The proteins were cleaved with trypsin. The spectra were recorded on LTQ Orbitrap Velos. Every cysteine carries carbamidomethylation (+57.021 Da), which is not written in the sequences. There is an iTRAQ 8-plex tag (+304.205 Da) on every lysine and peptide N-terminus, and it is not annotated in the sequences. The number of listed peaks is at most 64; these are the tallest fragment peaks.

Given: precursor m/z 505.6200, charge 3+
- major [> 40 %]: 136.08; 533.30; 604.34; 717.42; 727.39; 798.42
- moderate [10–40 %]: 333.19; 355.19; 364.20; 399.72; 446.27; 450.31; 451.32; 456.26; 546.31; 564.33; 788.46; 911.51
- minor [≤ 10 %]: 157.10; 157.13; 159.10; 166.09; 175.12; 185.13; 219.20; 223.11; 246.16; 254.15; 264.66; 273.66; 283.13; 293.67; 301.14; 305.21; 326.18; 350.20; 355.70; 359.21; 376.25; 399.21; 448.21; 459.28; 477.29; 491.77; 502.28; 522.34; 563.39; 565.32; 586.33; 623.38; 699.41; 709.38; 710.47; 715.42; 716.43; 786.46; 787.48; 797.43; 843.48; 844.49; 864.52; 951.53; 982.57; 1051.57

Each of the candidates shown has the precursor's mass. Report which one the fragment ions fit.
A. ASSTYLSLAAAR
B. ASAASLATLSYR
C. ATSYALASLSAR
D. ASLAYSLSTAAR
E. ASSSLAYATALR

Which one? C, ATSYALASLSAR.

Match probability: 0.99
Matched peaks: y6 604.34, b5 798.42, y5 533.30, y7 717.42, Imm-Y 136.08, b4 727.39, b3 564.33, y3 333.19, b3-H2O 546.31, y8 788.46, y4 446.27, b6 911.51, int AL 185.13, b4-H2O 709.38, int AL-CO 157.13, b1 376.25, y7-H2O 699.41, y6-H2O 586.33, b2 477.29, y1 175.12, b8-H2O 1051.57, y9 951.53, tag ion 305.21, y6-H2O^2 293.67, b2-H2O 459.28, y2 246.16, y7^2 359.21, b7 982.57